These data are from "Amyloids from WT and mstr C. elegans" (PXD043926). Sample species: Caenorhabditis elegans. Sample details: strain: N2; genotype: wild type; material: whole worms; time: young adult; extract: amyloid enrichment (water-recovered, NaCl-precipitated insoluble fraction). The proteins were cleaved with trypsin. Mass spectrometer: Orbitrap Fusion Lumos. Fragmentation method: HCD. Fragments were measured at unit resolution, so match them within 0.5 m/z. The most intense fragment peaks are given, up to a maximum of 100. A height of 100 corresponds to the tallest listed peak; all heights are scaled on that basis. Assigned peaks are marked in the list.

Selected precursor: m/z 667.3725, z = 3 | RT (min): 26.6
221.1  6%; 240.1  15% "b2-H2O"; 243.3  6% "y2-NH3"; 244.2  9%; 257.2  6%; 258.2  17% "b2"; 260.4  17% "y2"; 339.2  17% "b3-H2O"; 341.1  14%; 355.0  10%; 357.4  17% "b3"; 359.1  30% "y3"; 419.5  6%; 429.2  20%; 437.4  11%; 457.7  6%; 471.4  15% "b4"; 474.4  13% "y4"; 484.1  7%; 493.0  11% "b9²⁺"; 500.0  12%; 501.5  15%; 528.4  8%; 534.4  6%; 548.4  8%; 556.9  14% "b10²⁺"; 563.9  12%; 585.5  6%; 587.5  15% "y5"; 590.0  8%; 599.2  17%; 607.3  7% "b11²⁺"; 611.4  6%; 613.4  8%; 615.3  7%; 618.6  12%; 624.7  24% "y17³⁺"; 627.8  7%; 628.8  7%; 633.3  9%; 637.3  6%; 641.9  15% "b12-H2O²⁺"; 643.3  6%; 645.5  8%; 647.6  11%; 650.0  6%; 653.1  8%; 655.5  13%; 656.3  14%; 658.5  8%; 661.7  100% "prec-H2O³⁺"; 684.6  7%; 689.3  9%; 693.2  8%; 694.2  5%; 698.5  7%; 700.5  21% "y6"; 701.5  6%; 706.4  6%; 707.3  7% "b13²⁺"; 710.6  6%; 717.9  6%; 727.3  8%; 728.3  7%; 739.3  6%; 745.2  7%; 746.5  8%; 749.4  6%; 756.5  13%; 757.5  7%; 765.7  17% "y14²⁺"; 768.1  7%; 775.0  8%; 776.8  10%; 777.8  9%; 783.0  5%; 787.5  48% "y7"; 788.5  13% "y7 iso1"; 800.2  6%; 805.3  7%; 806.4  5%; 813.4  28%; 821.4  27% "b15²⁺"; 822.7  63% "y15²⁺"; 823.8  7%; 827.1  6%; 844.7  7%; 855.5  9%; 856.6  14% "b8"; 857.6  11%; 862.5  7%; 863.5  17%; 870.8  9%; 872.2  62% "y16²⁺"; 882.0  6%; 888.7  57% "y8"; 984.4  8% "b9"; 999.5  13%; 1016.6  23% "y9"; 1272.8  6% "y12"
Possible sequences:
1) [+42.0106]-SKVNKEGAQQTSLLDVLK [very strong, 98%]
Mods: acetylation on the N-terminus
Chemical formula: C86H150N24O30
Precursor error: +0.4 ppm
Bond coverage: 14 of 17
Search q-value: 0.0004
Protein: Tropomyosin isoforms c/e (lev-11, Q27249)
Location: 2-19
Species: Caenorhabditis elegans
Measured neutral mass: 1999.096 Da